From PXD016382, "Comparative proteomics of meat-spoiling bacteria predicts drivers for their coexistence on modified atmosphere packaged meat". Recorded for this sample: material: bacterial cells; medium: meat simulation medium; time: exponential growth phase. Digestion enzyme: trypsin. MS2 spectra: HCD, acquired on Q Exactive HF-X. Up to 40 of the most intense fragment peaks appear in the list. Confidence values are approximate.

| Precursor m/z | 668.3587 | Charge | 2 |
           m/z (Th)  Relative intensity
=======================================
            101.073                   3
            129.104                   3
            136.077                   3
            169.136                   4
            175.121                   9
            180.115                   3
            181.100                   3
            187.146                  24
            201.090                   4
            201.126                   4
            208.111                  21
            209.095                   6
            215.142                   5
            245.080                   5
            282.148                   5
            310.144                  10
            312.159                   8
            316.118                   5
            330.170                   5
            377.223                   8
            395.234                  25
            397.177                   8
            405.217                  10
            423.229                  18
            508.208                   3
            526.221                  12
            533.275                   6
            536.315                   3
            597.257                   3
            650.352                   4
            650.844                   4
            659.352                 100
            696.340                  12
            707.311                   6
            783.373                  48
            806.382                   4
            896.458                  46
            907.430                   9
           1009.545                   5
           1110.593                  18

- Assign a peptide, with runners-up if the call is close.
  1) QPTILSYQTER (firm)

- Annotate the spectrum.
  a1 (101.073) | immonium Y (136.077) | y1 (175.121) | internal TI-CO (187.146) | internal LS (201.126) | b2-H2O (208.111) | b2-NH3 (209.095) | internal TI (215.142) | b3-NH3 (310.144) | y3 (405.217) | b4-NH3 (423.229) | y4 (533.275) | b5-NH3 (536.315) | p-H2O²⁺ (659.352) | y5 (696.340) | y6 (783.373) | y7 (896.458) | y8 (1009.545) | y9 (1110.593)

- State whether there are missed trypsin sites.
  No missed sites.

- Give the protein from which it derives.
  Accessory secretory protein Asp1 (C122C_0693, A0ABM9V4W1, Leuconostoc gasicomitatum), residues 234 to 244; the same sequence is also encoded elsewhere (other genes: 1).

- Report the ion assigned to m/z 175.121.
  The signal at m/z 175.121 is annotated y1: the last residue (R), charge 1+.

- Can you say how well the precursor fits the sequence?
  Using the theoretical m/z of 668.3488, one obtains an error of +14.8 ppm.